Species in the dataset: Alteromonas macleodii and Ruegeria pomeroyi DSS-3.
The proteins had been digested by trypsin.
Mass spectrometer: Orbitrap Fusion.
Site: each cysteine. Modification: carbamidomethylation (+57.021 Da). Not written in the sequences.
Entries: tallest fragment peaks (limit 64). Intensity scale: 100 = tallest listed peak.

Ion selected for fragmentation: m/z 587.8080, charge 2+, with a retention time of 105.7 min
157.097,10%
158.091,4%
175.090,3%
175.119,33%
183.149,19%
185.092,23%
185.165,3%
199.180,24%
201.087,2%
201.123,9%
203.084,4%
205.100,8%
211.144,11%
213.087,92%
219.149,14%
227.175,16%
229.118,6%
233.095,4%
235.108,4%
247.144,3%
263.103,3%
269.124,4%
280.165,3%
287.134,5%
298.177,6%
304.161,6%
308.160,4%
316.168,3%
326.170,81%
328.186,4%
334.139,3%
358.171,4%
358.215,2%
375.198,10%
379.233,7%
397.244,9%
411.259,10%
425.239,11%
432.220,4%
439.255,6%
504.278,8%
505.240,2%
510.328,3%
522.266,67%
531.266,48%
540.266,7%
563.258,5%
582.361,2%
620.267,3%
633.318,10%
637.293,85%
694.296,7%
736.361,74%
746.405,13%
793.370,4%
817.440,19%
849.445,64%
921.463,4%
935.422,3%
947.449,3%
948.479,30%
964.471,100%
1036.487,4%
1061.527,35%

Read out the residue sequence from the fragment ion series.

Precursor m/z 587.8080 at 2+ works out to 1173.601 Da neutral mass.

Take water plus a proton (19.018) as the start and read the y series from the C-terminus:
y1 175.119: +156.101 = R
y2 304.161: +129.042 = E
y3 375.198: +71.037 = A
y4 522.266: +147.068 = F
y5 637.293: +115.027 = D
y6 736.361: +99.068 = V
y7 849.445: +113.084 = L/I
y8 964.471: +115.026 = D
y9 1061.527: +97.056 = P
The last y ion falls 113.08 short of MH+, which corresponds to L/I

b ladder (N-terminus first), start = proton (1.007):
b2 211.144: +210.137 = a gap (could be L/I + P, in either order)
b3 326.170: +115.026 = D
b4 439.255: +113.085 = L/I

With a calculated mass of 1173.603 Da, LPDLVDFAER is the matched peptide. The steps do not tell L from I, so the letters chosen there are not shown by the ladders.

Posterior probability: 99%
Peak identities:
y8	964.471
PD internal	213.087
y5	637.293
b3	326.170
y6	736.361
y4	522.266
y7	849.445
y9++	531.266
y9	1061.527
y1	175.119
PD-CO internal	185.092
a2	183.149
b2	211.144
PDLV internal	425.239
y3	375.198
a4	411.259
DL-CO internal	201.123
PDLVD internal	540.266
b4	439.255
DL internal	229.118
y2	304.161
a3	298.177
y2-NH3	287.134
y3-NH3	358.171
y1-NH3	158.091
DF-CO internal	235.108
b3-H2O	308.160
DLV internal	328.186
y8-NH3	947.449
DF internal	263.103
y5-NH3	620.267
DFA internal	334.139
AE internal	201.087
y4-NH3	505.240